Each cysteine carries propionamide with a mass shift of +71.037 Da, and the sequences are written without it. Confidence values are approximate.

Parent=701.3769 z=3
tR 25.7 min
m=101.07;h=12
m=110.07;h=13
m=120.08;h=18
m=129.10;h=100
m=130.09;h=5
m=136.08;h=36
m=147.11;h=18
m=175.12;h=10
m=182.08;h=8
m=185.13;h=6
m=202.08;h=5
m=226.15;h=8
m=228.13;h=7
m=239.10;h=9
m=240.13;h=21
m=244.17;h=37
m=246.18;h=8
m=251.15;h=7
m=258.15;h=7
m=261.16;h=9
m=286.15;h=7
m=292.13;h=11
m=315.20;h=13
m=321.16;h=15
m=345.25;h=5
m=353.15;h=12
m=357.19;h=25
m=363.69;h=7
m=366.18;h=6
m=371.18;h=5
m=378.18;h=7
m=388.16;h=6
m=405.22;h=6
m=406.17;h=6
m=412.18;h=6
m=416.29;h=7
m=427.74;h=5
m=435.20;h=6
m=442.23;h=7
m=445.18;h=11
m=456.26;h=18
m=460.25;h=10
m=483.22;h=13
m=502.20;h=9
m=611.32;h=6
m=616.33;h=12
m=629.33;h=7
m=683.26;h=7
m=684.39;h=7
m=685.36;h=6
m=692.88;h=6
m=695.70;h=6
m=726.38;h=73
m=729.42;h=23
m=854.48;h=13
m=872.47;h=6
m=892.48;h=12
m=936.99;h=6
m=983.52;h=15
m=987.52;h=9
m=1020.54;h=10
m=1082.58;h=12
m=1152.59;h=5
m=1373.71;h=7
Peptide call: KTESGLLYQVEKPGAGEAPK
Probability correct: 99%
Other possibilities: none in contention
Mods: none; Formula: C93H152N24O31; Bonds covered: 14 of 19; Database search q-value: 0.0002; Order not fixed by the main ion series: S4-L6, G14-E17
Assignments:
m=101.07;h=12 imm. Q
m=110.07;h=13 unknown
m=120.08;h=18 unknown
m=129.10;h=100 y1-H2O+
m=130.09;h=5 y1-NH3+
m=136.08;h=36 imm. Y
m=147.11;h=18 y1+
m=175.12;h=10 unknown
m=182.08;h=8 unknown
m=185.13;h=6 unknown
m=202.08;h=5 unknown
m=226.15;h=8 y2-H2O+
m=228.13;h=7 int. QV
m=239.10;h=9 unknown
m=240.13;h=21 int. EK-H2O
m=244.17;h=37 y2+
m=246.18;h=8 unknown
m=251.15;h=7 unknown
m=258.15;h=7 int. EK
m=261.16;h=9 unknown
m=286.15;h=7 unknown
m=292.13;h=11 int. YQ
m=315.20;h=13 y3+
m=321.16;h=15 unknown
m=345.25;h=5 unknown
m=353.15;h=12 unknown
m=357.19;h=25 unknown
m=363.69;h=7 y8++
m=366.18;h=6 unknown
m=371.18;h=5 unknown
m=378.18;h=7 unknown
m=388.16;h=6 unknown
m=405.22;h=6 int. LYQ
m=406.17;h=6 unknown
m=412.18;h=6 int. PGAGE
m=416.29;h=7 unknown
m=427.74;h=5 y9++
m=435.20;h=6 unknown
m=442.23;h=7 unknown
m=445.18;h=11 unknown
m=456.26;h=18 unknown
m=460.25;h=10 unknown
m=483.22;h=13 int. PGAGEA
m=502.20;h=9 unknown
m=611.32;h=6 y7-H2O+
m=616.33;h=12 b6+
m=629.33;h=7 y7+
m=683.26;h=7 unknown
m=684.39;h=7 unknown
m=685.36;h=6 unknown
m=692.88;h=6 unknown
m=695.70;h=6 p-NH3+++
m=726.38;h=73 y8+
m=729.42;h=23 b7+
m=854.48;h=13 y9+
m=872.47;h=6 y17++
m=892.48;h=12 b8+
m=936.99;h=6 y18++
m=983.52;h=15 y10+
m=987.52;h=9 y19++
m=1020.54;h=10 b9+
m=1082.58;h=12 y11+
m=1152.59;h=5 unknown
m=1373.71;h=7 y13+

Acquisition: Protein digestion was performed with trypsin. Instrument used: Q Exactive.